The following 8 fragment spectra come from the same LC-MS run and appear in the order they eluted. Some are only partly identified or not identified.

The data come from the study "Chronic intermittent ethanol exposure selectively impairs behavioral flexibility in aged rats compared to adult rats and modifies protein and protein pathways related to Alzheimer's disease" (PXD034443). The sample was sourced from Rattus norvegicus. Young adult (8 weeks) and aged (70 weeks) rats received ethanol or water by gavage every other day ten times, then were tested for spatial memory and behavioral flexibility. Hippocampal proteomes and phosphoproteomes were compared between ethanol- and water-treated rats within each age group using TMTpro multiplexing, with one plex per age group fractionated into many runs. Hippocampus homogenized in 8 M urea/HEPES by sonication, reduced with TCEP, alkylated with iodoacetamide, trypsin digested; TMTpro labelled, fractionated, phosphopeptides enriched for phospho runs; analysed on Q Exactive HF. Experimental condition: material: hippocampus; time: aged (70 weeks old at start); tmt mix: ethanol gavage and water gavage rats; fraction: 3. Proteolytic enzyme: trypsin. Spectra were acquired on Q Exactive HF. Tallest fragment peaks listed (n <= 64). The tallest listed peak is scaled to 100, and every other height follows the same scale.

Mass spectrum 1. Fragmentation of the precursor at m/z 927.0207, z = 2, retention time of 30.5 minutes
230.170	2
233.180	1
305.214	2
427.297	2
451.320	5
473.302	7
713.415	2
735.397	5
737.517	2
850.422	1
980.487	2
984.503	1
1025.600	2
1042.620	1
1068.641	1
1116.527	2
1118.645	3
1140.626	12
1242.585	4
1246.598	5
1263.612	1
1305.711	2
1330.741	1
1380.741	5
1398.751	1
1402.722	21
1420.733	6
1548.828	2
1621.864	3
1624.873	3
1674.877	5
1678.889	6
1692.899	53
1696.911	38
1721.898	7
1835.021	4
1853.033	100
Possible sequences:
  [+304.2071]-K[+304.2071]HEDFDK[+304.2071] plus a sodium ion in place of a proton (+21.982 Da), site not determined [40%]
  something unlisted [60%]
Annotated peaks:
230.170	2	?
233.180	1	?
305.214	2	cleaved tag
427.297	2	?
451.320	5	y1
473.302	7	?
713.415	2	y3
735.397	5	?
737.517	2	b1
850.422	1	y4
980.487	2	?
984.503	1	?
1025.600	2	?
1042.620	1	?
1068.641	1	?
1116.527	2	y6
1118.645	3	?
1140.626	12	b4
1242.585	4	?
1246.598	5	?
1263.612	1	?
1305.711	2	?
1330.741	1	?
1380.741	5	?
1398.751	1	?
1402.722	21	b6
1420.733	6	?
1548.828	2	?
1621.864	3	?
1624.873	3	?
1674.877	5	?
1678.889	6	?
1692.899	53	?
1696.911	38	?
1721.898	7	?
1835.021	4	?
1853.033	100	precursor

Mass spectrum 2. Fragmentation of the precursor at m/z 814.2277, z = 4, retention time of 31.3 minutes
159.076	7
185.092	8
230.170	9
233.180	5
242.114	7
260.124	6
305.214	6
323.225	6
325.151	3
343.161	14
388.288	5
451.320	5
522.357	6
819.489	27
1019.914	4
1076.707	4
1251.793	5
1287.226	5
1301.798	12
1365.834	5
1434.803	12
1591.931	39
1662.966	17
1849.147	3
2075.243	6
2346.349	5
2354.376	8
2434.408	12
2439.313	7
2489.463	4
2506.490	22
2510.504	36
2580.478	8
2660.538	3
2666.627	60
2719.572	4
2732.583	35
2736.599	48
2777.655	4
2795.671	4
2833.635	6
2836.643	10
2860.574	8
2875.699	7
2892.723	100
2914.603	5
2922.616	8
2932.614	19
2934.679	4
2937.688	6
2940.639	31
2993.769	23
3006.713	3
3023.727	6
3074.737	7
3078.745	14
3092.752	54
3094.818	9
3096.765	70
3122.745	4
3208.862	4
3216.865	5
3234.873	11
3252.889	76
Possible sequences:
  SATTPEPNK[+304.2071]K[+304.2071]PENK[+304.2071]PAEAK[+304.2071] [90%]
Error: -0.2 ppm
Explained intensity: 15%
Cleavages seen: 8 of 18
Protein's organism: Rattus norvegicus
Order not fixed by the main ion series: S1-A2, T4-K10, P11-E12, P15-E17
Annotated peaks:
159.076	7	b2
185.092	8	?
230.170	9	?
233.180	5	?
242.114	7	b3-H2O
260.124	6	b3
305.214	6	cleaved tag
323.225	6	?
325.151	3	?
343.161	14	b4-H2O
388.288	5	?
451.320	5	y1
522.357	6	y2
819.489	27	y5
1019.914	4	?
1076.707	4	?
1251.793	5	y6
1287.226	5	?
1301.798	12	?
1365.834	5	y7
1434.803	12	?
1591.931	39	y9
1662.966	17	b10
1849.147	3	?
2075.243	6	?
2346.349	5	?
2354.376	8	?
2434.408	12	?
2439.313	7	?
2489.463	4	?
2506.490	22	?
2510.504	36	?
2580.478	8	?
2660.538	3	?
2666.627	60	?
2719.572	4	?
2732.583	35	?
2736.599	48	?
2777.655	4	?
2795.671	4	?
2833.635	6	?
2836.643	10	?
2860.574	8	?
2875.699	7	y15-H2O
2892.723	100	?
2914.603	5	?
2922.616	8	?
2932.614	19	?
2934.679	4	?
2937.688	6	?
2940.639	31	?
2993.769	23	?
3006.713	3	?
3023.727	6	?
3074.737	7	?
3078.745	14	?
3092.752	54	?
3094.818	9	?
3096.765	70	?
3122.745	4	?
3208.862	4	?
3216.865	5	?
3234.873	11	?
3252.889	76	?

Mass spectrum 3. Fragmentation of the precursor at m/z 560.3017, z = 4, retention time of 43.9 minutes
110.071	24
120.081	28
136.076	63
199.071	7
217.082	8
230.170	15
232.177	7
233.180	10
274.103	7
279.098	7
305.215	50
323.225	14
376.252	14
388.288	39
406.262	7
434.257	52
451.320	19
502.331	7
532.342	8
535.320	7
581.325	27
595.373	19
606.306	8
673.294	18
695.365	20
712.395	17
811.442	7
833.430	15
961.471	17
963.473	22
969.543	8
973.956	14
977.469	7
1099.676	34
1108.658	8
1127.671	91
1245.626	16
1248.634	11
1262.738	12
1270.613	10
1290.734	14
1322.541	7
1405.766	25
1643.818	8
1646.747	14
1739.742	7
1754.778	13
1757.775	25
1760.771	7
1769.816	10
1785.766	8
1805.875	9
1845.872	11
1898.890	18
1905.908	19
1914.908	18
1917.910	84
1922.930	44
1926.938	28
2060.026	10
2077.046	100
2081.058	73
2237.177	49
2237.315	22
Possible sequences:
  [+304.2071]-EFNK[+304.2071]YDTDGSK[+304.2071], carrying a sodium ion in place of a proton (+21.982 Da) at an undetermined site [90%]
Protein's organism: Rattus norvegicus
Annotated peaks:
110.071	24	?
120.081	28	imm F
136.076	63	imm Y
199.071	7	?
217.082	8	?
230.170	15	?
232.177	7	?
233.180	10	?
274.103	7	?
279.098	7	?
305.215	50	cleaved tag
323.225	14	?
376.252	14	?
388.288	39	?
406.262	7	a1
434.257	52	b1
451.320	19	y1
502.331	7	?
532.342	8	?
535.320	7	?
581.325	27	b2
595.373	19	y3
606.306	8	?
673.294	18	?
695.365	20	b3
712.395	17	?
811.442	7	?
833.430	15	y5
961.471	17	?
963.473	22	?
969.543	8	?
973.956	14	?
977.469	7	?
1099.676	34	a4
1108.658	8	?
1127.671	91	b4
1245.626	16	?
1248.634	11	?
1262.738	12	a5
1270.613	10	?
1290.734	14	b5
1322.541	7	?
1405.766	25	b6
1643.818	8	b8
1646.747	14	?
1739.742	7	?
1754.778	13	?
1757.775	25	?
1760.771	7	?
1769.816	10	?
1785.766	8	?
1805.875	9	?
1845.872	11	?
1898.890	18	?
1905.908	19	?
1914.908	18	?
1917.910	84	?
1922.930	44	?
1926.938	28	?
2060.026	10	?
2077.046	100	?
2081.058	73	?
2237.177	49	?
2237.315	22	?

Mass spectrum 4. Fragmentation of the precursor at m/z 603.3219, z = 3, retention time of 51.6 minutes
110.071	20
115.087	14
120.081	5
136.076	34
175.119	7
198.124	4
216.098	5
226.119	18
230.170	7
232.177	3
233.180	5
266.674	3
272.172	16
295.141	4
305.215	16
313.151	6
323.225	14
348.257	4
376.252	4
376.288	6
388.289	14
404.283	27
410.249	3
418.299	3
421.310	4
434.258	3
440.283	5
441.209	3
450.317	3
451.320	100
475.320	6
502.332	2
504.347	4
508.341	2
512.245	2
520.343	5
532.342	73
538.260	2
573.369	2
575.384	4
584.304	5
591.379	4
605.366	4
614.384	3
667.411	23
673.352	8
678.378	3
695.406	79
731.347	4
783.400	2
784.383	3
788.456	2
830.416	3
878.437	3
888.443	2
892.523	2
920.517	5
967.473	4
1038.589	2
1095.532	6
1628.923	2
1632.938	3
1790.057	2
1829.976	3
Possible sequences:
  [+304.2071]-VQYPQSQAC[+47.9847]K[+304.2071] [90%]
Error: +0.4 ppm
Explained intensity: 68%
Cleavages seen: 6 of 9
Order not fixed by the main ion series: P4-Q5, S6-Q7, A8-C9
Annotated peaks:
110.071	20	?
115.087	14	?
120.081	5	?
136.076	34	imm Y
175.119	7	?
198.124	4	internal PQ-CO
216.098	5	internal QS
226.119	18	internal PQ
230.170	7	?
232.177	3	?
233.180	5	?
266.674	3	?
272.172	16	?
295.141	4	internal PQS-H2O
305.215	16	cleaved tag
313.151	6	internal PQS
323.225	14	?
348.257	4	?
376.252	4	?
376.288	6	a1
388.289	14	?
404.283	27	b1
410.249	3	?
418.299	3	?
421.310	4	?
434.258	3	?
440.283	5	?
441.209	3	internal PQSQ
450.317	3	?
451.320	100	y1
475.320	6	?
502.332	2	?
504.347	4	a2
508.341	2	?
512.245	2	internal PQSQA
520.343	5	?
532.342	73	b2
538.260	2	?
573.369	2	?
575.384	4	?
584.304	5	y2-H2O
591.379	4	?
605.366	4	?
614.384	3	?
667.411	23	a3
673.352	8	y3
678.378	3	b3-NH3
695.406	79	b3
731.347	4	?
783.400	2	y4-H2O
784.383	3	y4-NH3
788.456	2	?
830.416	3	?
878.437	3	?
888.443	2	y5
892.523	2	a5
920.517	5	b5
967.473	4	?
1038.589	2	?
1095.532	6	?
1628.923	2	?
1632.938	3	?
1790.057	2	?
1829.976	3	?

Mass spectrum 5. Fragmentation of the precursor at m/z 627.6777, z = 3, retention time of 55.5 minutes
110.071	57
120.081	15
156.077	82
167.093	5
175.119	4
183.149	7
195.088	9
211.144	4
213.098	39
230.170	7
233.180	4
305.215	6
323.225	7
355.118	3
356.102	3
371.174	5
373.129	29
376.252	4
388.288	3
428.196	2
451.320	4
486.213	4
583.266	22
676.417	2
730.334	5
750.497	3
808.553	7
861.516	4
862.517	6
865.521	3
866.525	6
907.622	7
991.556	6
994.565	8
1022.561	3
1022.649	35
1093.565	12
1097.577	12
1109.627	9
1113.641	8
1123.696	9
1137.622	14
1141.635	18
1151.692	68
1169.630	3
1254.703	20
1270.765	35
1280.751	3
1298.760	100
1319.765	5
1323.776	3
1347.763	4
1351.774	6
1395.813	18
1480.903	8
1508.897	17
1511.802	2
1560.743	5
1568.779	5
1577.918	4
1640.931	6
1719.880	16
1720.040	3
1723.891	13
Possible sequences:
  [+304.2071]-AK[+304.2071]VDEFPLC[+57.0215]GH [99%]
Error: +0.1 ppm
Explained intensity: 71%
Cleavages seen: 10 of 10
Order not fixed by the main ion series: none
Annotated peaks:
110.071	57	imm H
120.081	15	imm F
156.077	82	y1
167.093	5	?
175.119	4	?
183.149	7	internal PL-CO
195.088	9	y2-H2O
211.144	4	internal PL
213.098	39	y2
230.170	7	?
233.180	4	?
305.215	6	cleaved tag
323.225	7	?
355.118	3	y3-H2O
356.102	3	?
371.174	5	internal PLC[+57.0215]
373.129	29	y3
376.252	4	b1
388.288	3	?
428.196	2	internal PLC[+57.0215]G
451.320	4	?
486.213	4	y4
583.266	22	y5
676.417	2	?
730.334	5	y6
750.497	3	?
808.553	7	b2
861.516	4	?
862.517	6	?
865.521	3	?
866.525	6	?
907.622	7	b3
991.556	6	?
994.565	8	?
1022.561	3	?
1022.649	35	b4
1093.565	12	?
1097.577	12	?
1109.627	9	?
1113.641	8	?
1123.696	9	a5
1137.622	14	?
1141.635	18	?
1151.692	68	b5
1169.630	3	?
1254.703	20	?
1270.765	35	a6
1280.751	3	b6-H2O
1298.760	100	b6
1319.765	5	?
1323.776	3	?
1347.763	4	?
1351.774	6	?
1395.813	18	b7
1480.903	8	a8
1508.897	17	b8
1511.802	2	?
1560.743	5	?
1568.779	5	?
1577.918	4	?
1640.931	6	?
1719.880	16	?
1720.040	3	?
1723.891	13	?

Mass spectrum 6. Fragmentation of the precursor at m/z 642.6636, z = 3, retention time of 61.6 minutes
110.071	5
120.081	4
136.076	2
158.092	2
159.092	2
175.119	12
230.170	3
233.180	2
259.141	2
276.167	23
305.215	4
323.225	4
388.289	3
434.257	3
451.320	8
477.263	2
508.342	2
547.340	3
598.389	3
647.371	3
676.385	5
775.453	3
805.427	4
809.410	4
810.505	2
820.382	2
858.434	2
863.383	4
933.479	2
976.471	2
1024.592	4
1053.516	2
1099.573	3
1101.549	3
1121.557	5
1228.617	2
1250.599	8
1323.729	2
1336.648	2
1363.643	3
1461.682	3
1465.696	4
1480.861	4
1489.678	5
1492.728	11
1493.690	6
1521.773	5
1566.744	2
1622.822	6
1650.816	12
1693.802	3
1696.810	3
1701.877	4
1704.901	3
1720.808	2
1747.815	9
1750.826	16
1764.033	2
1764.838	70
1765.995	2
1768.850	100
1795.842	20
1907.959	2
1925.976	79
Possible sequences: no peptide assigned

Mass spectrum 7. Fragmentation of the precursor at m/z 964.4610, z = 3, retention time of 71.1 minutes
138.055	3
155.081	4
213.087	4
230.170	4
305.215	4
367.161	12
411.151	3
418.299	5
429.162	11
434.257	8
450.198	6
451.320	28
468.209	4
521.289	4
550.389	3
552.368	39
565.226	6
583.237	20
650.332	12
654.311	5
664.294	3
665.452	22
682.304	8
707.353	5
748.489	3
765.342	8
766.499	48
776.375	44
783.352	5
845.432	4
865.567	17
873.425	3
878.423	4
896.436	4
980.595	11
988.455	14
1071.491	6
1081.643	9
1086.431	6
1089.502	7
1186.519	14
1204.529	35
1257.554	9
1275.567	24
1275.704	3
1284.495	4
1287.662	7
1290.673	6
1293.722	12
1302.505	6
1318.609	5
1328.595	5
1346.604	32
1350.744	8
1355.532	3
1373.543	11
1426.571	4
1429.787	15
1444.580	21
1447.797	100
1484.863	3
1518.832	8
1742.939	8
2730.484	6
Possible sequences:
  [+304.2071]-ESEGS[+79.9663]PDTDAAPGPDTDVTLTK[+304.2071] [99%]
Error: -0.2 ppm
Explained intensity: 82%
Cleavages seen: 17 of 21
Protein's organism: Rattus norvegicus
Order not fixed by the main ion series: S5-D7, T8-D9, P14-D15
Annotated peaks:
138.055	3	?
155.081	4	internal PG
213.087	4	internal PD
230.170	4	?
305.215	4	cleaved tag
367.161	12	internal PGPD
411.151	3	?
418.299	5	?
429.162	11	internal PDTD
434.257	8	b1
450.198	6	?
451.320	28	y1
468.209	4	internal PGPDT
521.289	4	b2
550.389	3	?
552.368	39	y2
565.226	6	?
583.237	20	internal PGPDTD
650.332	12	b3
654.311	5	?
664.294	3	?
665.452	22	y3
682.304	8	?
707.353	5	b4
748.489	3	y4-H2O
765.342	8	?
766.499	48	y4
776.375	44	b5-H3PO4
783.352	5	?
845.432	4	?
865.567	17	y5
873.425	3	b6-H3PO4
878.423	4	?
896.436	4	?
980.595	11	y6
988.455	14	b7-H3PO4
1071.491	6	?
1081.643	9	y7
1086.431	6	b7
1089.502	7	b8-H3PO4
1186.519	14	?
1204.529	35	b9-H3PO4
1257.554	9	?
1275.567	24	b10-H3PO4
1275.704	3	y9-H2O
1284.495	4	b9-H2O
1287.662	7	?
1290.673	6	?
1293.722	12	y9
1302.505	6	b9
1318.609	5	?
1328.595	5	?
1346.604	32	b11-H3PO4
1350.744	8	y10
1355.532	3	b10-H2O
1373.543	11	b10
1426.571	4	b11-H2O
1429.787	15	y11-H2O
1444.580	21	b11
1447.797	100	y11
1484.863	3	?
1518.832	8	y12
1742.939	8	?
2730.484	6	?

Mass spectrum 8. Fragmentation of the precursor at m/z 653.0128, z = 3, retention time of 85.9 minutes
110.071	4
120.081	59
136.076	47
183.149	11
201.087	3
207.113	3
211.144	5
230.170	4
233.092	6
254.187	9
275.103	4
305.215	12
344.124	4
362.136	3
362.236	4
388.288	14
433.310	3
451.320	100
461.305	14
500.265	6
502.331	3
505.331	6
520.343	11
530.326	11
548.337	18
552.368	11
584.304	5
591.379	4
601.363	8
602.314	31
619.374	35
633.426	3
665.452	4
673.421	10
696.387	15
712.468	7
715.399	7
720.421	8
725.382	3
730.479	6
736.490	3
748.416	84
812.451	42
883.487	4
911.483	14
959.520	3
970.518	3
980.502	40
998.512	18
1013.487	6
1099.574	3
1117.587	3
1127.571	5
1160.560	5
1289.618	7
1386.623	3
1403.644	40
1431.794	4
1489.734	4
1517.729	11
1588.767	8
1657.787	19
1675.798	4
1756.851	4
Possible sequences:
  [+304.2071]-GVSAEYSFPLC[+47.9847]K[+304.2071] [90%]
Error: +0.3 ppm
Explained intensity: 72%
Cleavages seen: 11 of 11
Protein's organism: Rattus norvegicus
Order not fixed by the main ion series: none
Annotated peaks:
110.071	4	?
120.081	59	imm F
136.076	47	imm Y
183.149	11	internal PL-CO
201.087	3	internal AE
207.113	3	?
211.144	5	internal PL
230.170	4	?
233.092	6	?
254.187	9	?
275.103	4	?
305.215	12	cleaved tag
344.124	4	?
362.136	3	internal PLC[+47.9847]
362.236	4	b1
388.288	14	?
433.310	3	a2
451.320	100	y1
461.305	14	b2
500.265	6	?
502.331	3	?
505.331	6	?
520.343	11	a3
530.326	11	b3-H2O
548.337	18	b3
552.368	11	?
584.304	5	y2-H2O
591.379	4	a4
601.363	8	b4-H2O
602.314	31	y2
619.374	35	b4
633.426	3	?
665.452	4	?
673.421	10	?
696.387	15	?
712.468	7	?
715.399	7	y3
720.421	8	a5
725.382	3	?
730.479	6	?
736.490	3	?
748.416	84	b5
812.451	42	y4
883.487	4	a6
911.483	14	b6
959.520	3	y5
970.518	3	a7
980.502	40	b7-H2O
998.512	18	b7
1013.487	6	?
1099.574	3	?
1117.587	3	?
1127.571	5	b8-H2O
1160.560	5	?
1289.618	7	?
1386.623	3	?
1403.644	40	?
1431.794	4	?
1489.734	4	?
1517.729	11	?
1588.767	8	?
1657.787	19	?
1675.798	4	?
1756.851	4	?